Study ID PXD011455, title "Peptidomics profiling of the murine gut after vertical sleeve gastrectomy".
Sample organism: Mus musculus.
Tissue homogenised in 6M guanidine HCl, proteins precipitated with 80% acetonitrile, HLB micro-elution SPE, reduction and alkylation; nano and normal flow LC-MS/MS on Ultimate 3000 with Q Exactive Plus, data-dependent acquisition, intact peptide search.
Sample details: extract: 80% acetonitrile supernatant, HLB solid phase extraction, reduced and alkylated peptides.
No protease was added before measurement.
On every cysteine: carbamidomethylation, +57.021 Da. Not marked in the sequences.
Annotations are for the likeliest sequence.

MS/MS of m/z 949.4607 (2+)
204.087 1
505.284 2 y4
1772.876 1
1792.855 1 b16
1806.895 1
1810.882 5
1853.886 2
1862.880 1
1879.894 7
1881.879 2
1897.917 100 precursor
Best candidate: GAITNTNYGICLDSRRS [0.60]; else other [0.40]
Measured neutral mass: 1896.907 Da